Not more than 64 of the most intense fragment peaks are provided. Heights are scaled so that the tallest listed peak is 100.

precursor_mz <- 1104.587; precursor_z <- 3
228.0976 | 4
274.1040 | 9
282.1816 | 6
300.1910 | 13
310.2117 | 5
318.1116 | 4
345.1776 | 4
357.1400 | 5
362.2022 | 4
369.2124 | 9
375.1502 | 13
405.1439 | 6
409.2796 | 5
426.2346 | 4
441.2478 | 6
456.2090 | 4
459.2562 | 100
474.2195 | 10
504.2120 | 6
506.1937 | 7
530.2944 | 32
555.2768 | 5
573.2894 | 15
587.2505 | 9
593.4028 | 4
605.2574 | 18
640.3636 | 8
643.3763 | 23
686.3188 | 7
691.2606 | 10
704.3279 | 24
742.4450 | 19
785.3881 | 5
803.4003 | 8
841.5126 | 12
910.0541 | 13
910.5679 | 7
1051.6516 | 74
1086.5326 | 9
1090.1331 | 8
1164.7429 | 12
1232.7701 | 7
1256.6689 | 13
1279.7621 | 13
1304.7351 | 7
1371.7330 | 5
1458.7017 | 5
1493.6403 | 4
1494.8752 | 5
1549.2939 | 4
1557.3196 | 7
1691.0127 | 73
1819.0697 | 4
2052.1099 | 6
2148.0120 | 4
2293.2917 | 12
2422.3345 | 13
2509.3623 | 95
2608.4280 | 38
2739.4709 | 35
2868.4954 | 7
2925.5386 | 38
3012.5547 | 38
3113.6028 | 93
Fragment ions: 459.2562 y4, 2509.3623 y23, 3113.6028 y29, 1051.6516 y10, 1691.0127 y16, 3012.5547 y28, 2608.4280 y24, 2925.5386 y27, 2739.4709 y25, 530.2944 y5, 704.3279 b7, 643.3763 y6, 742.4450 y7, 573.2894 b6, 2422.3345 y22, 910.0541 y17^2+, 1279.7621 y12, 375.1502 internal-TSGE, 300.1910 b3, 1164.7429 y11, 2293.2917 y21, 841.5126 y8, 369.2124 b4-18, 274.1040 internal-SGE, 640.3636 internal-PVSKDI, 803.4003 b8, 2868.4954 y26, 1557.3196 y29^2+, 686.3188 b7-18, 1304.7351 y24^2+, 441.2478 y4-18, 405.1439 internal-SGEM, 282.1816 b3-18, 555.2768 b6-18, 409.2796 internal-PIVV, 1494.8752 y14, 785.3881 b8-18, 310.2117 internal-PIV, 362.2022 y3, 318.1116 internal-GEM, 345.1776 y3-17, 426.2346 b5-18, 593.4028 internal-PIVVLA, 1493.6403 b14, 2148.0120 b20
Peptide matches:
  VVTSGEMVSEDEMVKPVSKDIPIVVLAPSQK: 99%
Modifications: none; Molecular formula: C145H247N35O48S2; Monoisotopic mass: 3310.7404 Da; Share of listed intensity explained: 87%; Source protein: DNA-directed RNA polymerase subunit Rpo3 (rpoD, A0A060HFP5); Location: 110-140; Organism: Nitrososphaera viennensis; Observed mass: 3310.739 Da

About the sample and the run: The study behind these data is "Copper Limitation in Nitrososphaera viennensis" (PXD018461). Derived from Nitrososphaera viennensis EN76. Sample details: strain: EN76; material: cells; treatment: copper limitation (TETA chelator); time: 13 days; extract: TRIzol protein extract. Protease for the digest: trypsin. Acquisition was done on Q Exactive Plus. Processing: isotope clusters collapsed and converted to charge 1; other peaks left as measured.